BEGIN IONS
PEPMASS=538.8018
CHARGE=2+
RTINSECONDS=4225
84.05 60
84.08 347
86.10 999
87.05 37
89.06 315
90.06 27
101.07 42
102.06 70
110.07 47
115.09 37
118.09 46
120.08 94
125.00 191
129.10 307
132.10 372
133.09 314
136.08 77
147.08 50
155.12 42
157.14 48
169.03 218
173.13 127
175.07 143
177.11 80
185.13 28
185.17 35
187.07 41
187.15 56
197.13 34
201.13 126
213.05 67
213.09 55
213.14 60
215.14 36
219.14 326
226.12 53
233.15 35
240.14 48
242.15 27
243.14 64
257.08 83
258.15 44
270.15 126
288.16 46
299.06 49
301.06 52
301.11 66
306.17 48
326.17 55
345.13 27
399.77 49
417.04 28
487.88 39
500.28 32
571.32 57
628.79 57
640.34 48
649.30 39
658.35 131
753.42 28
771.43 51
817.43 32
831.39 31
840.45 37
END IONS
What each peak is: 132.10 -> y1+, 219.14 -> y2+, 306.17 -> y3+, 258.15 -> b2+, 500.28 -> b4+, 571.32 -> b5+, 658.35 -> b6+, 771.43 -> b7+, 201.13 -> y2-H2O+, 288.16 -> y3-H2O+, 240.14 -> b2-H2O+, 640.34 -> b6-H2O+, 753.42 -> b7-H2O+, 840.45 -> b8-H2O+, 84.05 -> E-H2O immonium, 84.08 -> K-NH3 immonium, 86.10 -> L/I immonium, 102.06 -> E immonium
Candidate: KEEIASISSL
How sure: 0.99
Precursor mass error: +12.0 ppm
Intensity explained: 45%
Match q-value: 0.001
From protein: Rab GTPase-binding effector protein 1 (RABEP1, Q15276)
Species: Homo sapiens

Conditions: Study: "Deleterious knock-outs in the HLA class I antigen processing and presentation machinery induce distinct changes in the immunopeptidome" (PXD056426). The specimen is from Homo sapiens. Recorded for this sample: strain: HAP1; material: cultured cells; extract: HLA class I immunopeptides (W6/32 immunoprecipitation). The peptides were not produced by a protease digestion step. Instrument used: Q Exactive HF. Fragmentation used: HCD.